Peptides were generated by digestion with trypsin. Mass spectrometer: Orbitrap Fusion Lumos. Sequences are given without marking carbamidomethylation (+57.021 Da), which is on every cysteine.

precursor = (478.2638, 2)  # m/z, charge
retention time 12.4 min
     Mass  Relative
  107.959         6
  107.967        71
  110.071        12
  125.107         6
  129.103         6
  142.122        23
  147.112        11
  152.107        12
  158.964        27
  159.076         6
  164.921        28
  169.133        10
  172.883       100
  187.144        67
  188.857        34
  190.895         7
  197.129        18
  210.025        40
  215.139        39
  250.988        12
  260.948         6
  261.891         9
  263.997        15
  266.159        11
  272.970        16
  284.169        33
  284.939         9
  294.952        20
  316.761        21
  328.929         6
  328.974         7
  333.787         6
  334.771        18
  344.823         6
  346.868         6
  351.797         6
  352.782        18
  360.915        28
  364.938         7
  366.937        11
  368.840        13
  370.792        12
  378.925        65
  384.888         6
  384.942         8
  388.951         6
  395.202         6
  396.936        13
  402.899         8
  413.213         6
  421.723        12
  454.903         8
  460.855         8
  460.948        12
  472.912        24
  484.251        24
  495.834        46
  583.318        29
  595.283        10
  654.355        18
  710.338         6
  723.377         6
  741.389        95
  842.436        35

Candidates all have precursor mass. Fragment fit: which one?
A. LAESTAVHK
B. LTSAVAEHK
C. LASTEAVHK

LTSAVAEHK, candidate B. Number of matched b and y ions: 4 for A, 10 for B and 5 for C.

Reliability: 99%
Ions assigned:
m/z 147.112: y1
m/z 284.169: y2
m/z 413.213: y3
m/z 484.251: y4
m/z 583.318: y5
m/z 654.355: y6
m/z 741.389: y7
m/z 842.436: y8
m/z 421.723: y8²⁺
m/z 215.139: b2
m/z 129.103: y1-H2O
m/z 266.159: y2-H2O
m/z 395.202: y3-H2O
m/z 723.377: y7-H2O
m/z 197.129: b2-H2O
m/z 187.144: a2
m/z 110.071: immonium H